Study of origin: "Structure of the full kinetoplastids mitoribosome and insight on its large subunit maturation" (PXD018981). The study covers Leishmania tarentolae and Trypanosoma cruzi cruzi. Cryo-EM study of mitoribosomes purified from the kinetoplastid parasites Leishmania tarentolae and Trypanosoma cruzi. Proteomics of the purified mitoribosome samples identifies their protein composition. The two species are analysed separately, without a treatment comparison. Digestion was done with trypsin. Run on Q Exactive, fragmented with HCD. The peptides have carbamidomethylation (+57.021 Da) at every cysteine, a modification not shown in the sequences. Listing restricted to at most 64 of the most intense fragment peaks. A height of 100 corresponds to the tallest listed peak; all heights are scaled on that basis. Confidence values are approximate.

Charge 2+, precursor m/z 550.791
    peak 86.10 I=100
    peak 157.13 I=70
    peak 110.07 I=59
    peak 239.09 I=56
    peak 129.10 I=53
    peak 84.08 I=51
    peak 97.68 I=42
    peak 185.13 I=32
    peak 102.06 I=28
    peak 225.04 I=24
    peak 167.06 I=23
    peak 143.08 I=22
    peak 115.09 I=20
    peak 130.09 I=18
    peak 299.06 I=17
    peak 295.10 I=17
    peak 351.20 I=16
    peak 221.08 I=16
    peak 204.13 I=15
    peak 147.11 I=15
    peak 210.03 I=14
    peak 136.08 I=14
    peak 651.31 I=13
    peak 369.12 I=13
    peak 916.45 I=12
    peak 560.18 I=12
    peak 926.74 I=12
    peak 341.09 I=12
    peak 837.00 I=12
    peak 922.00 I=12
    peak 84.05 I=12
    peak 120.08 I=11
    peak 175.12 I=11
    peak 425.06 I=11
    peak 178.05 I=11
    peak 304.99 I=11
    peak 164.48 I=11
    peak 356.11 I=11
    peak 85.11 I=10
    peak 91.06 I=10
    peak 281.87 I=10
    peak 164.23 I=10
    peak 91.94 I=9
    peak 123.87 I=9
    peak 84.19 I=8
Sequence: ALEEHAVFGK (prob. 0.99)
Modified residues: none
Formula: C50H77N13O15
Calculated monoisotopic mass: 1099.5662 Da
Explained intensity: 52%
Precursor neutral mass: 1099.567 Da
Residues whose order the peaks leave open: A1-L2, E3-A6
Fragment matches:
    peak 86.10 I=100 = immonium L/I
    peak 157.13 I=70 = a2
    peak 110.07 I=59 = immonium H
    peak 239.09 I=56 = n/a
    peak 129.10 I=53 = y1-H2O
    peak 84.08 I=51 = immonium K-NH3
    peak 97.68 I=42 = n/a
    peak 185.13 I=32 = b2
    peak 102.06 I=28 = immonium E
    peak 225.04 I=24 = n/a
    peak 167.06 I=23 = n/a
    peak 143.08 I=22 = n/a
    peak 115.09 I=20 = n/a
    peak 130.09 I=18 = y1-NH3
    peak 299.06 I=17 = n/a
    peak 295.10 I=17 = n/a
    peak 351.20 I=16 = y3
    peak 221.08 I=16 = n/a
    peak 204.13 I=15 = y2
    peak 147.11 I=15 = y1
    peak 210.03 I=14 = n/a
    peak 136.08 I=14 = n/a
    peak 651.31 I=13 = b6
    peak 369.12 I=13 = n/a
    peak 916.45 I=12 = y8
    peak 560.18 I=12 = n/a
    peak 926.74 I=12 = n/a
    peak 341.09 I=12 = n/a
    peak 837.00 I=12 = n/a
    peak 922.00 I=12 = n/a
    peak 84.05 I=12 = immonium E-H2O
    peak 120.08 I=11 = immonium F
    peak 175.12 I=11 = n/a
    peak 425.06 I=11 = n/a
    peak 178.05 I=11 = n/a
    peak 304.99 I=11 = n/a
    peak 164.48 I=11 = n/a
    peak 356.11 I=11 = n/a
    peak 85.11 I=10 = n/a
    peak 91.06 I=10 = n/a
    peak 281.87 I=10 = n/a
    peak 164.23 I=10 = n/a
    peak 91.94 I=9 = n/a
    peak 123.87 I=9 = n/a
    peak 84.19 I=8 = n/a